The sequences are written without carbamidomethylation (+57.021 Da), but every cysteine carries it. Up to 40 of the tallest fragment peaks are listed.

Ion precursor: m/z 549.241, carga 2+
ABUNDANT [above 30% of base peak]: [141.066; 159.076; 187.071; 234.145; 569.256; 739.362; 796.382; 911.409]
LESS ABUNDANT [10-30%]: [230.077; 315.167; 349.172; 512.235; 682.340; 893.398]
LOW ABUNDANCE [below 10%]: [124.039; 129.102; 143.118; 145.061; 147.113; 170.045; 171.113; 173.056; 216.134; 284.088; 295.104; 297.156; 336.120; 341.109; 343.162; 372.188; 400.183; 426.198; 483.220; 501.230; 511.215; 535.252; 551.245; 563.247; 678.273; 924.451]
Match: GEN[Deamidated]GGIGYDSK
Probability: 99%
Modifications: deamidation on N3; Chemical formula: C45H68N12O20; Cleavages seen: 9 of 10; Protein match: Uncharacterized protein (Fjoh_0601, A5FMD1); Residues: 731-741; Taxon: Flavobacterium johnsoniae; Precursor neutral mass: 1096.467 Da
Peaks accounted for: [(129.102, "y1-H2O"), (143.118, "int(GI-CO)"), (145.061, "int(N[Deamidated]G-CO)"), (147.113, "y1"), (159.076, "a2"), (171.113, "int(GI)"), (173.056, "int(N[Deamidated]G)"), (187.071, "b2"), (216.134, "y2-H2O"), (230.077, "int(N[Deamidated]GG)"), (234.145, "y2"), (284.088, "b3-H2O"), (336.120, "int(GYD)"), (341.109, "b4-H2O"), (343.162, "int(N[Deamidated]GGI)"), (349.172, "y3"), (511.215, "b6-H2O"), (512.235, "y4"), (551.245, "y5-H2O"), (569.256, "y5"), (682.340, "y6"), (739.362, "y7"), (796.382, "y8"), (893.398, "y9-H2O"), (911.409, "y9")]

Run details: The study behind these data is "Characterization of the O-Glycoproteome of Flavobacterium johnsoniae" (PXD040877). The sample analysed here came from Flavobacterium johnsoniae UW101. Conditions of this sample: strain: UW101; extract: SDS-PAGE gel bands, trypsin digest. Proteins were cut into peptides with trypsin. Spectrometer: Orbitrap Fusion Lumos.